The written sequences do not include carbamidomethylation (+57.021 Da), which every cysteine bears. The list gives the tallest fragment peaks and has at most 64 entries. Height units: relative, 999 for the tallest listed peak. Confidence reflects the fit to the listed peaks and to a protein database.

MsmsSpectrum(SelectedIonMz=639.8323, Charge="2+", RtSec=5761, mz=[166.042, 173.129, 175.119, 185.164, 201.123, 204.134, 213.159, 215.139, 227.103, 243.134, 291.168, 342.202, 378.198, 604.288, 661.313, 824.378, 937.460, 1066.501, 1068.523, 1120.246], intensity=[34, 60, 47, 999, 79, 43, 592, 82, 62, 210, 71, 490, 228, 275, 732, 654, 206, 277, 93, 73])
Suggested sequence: IVEIYGPESSGK
Match confidence: 0.85
Other contenders: none of these (prob. 0.15)
Modified residues: none | Elemental formula: C57H91N13O20 | Monoisotopic mass: 1277.6503 Da | Precursor mass error: -0.2 ppm | Share of listed intensity explained: 93% | Cleavages seen: 8 of 11 | Measured neutral mass: 1277.650 Da | Stretches of unproven order: I1-V2, P7-E8, G11-K12
Matched peaks:
185.164: a(2)
204.134: y(2)
213.159: b(2)
215.139: int EI-CO
227.103: int PE
243.134: int EI
291.168: y(3)
342.202: b(3)
378.198: y(4)
604.288: y(6)
661.313: y(7)
824.378: y(8)
937.460: y(9)
1066.501: y(10)

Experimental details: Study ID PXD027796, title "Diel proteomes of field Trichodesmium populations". Field populations of the nitrogen-fixing cyanobacterium Trichodesmium were sampled over a diel cycle in the subtropical Atlantic to follow day-night oscillations of the proteome. Colonies were collected in biological triplicate at several time points, and the study asks how photosynthesis and nitrogen fixation can occur together during the day. Hand-picked colonies rinsed in filtered seawater, collected on 0.2 µm filters and flash frozen; SDS protein extraction, tube-gel trypsin digestion; 4 h C18 nanoLC gradient on a Q Exactive HF, MS1 m/z 380-1280, data-dependent acquisition. The sample: organism: Trichodesmium; material: colonies of mixed morphology; setting: open ocean surface, subtropical Atlantic; extract: SDS protein extract, tryptic digest. The proteins underwent trypsin digestion. The mass spectrometer used for acquisition was Q Exactive HF.